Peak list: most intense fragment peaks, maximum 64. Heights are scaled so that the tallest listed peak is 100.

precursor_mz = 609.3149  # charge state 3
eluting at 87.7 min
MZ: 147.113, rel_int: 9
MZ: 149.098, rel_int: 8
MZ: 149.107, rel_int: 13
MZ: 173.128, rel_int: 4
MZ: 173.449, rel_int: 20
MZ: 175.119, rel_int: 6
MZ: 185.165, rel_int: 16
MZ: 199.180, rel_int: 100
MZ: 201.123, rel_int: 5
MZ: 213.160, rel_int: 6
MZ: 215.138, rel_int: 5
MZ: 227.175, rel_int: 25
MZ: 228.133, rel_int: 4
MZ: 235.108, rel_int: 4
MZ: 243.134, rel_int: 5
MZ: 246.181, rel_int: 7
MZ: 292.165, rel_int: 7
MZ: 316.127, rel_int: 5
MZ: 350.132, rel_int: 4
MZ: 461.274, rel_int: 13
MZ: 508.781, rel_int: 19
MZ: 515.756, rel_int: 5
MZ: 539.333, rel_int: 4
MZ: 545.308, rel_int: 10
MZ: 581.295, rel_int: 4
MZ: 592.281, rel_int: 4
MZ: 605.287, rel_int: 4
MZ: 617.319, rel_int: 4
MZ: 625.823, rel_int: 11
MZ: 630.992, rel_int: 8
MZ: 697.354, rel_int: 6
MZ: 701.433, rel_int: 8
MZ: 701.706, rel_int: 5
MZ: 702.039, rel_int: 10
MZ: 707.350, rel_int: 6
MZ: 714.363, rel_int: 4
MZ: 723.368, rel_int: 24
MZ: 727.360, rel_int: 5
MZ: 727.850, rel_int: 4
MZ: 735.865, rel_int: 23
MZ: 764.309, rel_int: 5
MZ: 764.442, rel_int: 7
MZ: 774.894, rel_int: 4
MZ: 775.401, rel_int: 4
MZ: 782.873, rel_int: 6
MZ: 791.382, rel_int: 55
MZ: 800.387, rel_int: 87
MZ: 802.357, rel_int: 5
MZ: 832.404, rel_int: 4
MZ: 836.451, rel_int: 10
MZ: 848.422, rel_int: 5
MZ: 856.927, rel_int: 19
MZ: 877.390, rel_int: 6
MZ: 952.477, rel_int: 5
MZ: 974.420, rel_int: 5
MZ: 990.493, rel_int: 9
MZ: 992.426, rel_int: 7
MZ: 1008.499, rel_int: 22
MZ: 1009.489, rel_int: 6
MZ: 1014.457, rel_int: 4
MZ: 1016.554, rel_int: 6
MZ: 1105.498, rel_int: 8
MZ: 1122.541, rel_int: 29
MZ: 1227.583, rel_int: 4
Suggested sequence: LIEGYKNGDLDFSQVK [0.99]
Modified residues: none
Elemental formula: C82H128N20O27
Error: -1.6 ppm
Bond coverage: 12 of 15
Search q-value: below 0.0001
Source protein: Glucosamine-6-phosphate deaminase (nagB, C0CVT2)
Protein positions: 47-62
Species: [Clostridium] asparagiforme
Fragment annotation: 147.11 -> y1; 199.18 -> a2; 215.14 -> IE-CO internal; 227.18 -> b2; 228.13 -> QV internal; 235.11 -> FS internal; 243.13 -> IE internal; 246.18 -> y2; 292.17 -> YK internal; 350.13 -> EGY internal; 461.27 -> y4; 625.82 -> y11^2; 707.35 -> y12^2; 723.37 -> y6; 735.87 -> y13^2; 791.38 -> y14-H2O^2; 800.39 -> y14^2; 836.45 -> y7; 848.42 -> y15-NH3^2; 856.93 -> y15^2; 990.49 -> b9; 1008.50 -> y9; 1122.54 -> y10

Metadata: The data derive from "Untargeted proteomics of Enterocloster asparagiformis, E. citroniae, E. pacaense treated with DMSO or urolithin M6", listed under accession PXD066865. Sample details: material: cell lysate; treatment: vehicle (DMSO); time: 4 h. Proteins were digested with trypsin. Spectra were acquired on Orbitrap Fusion.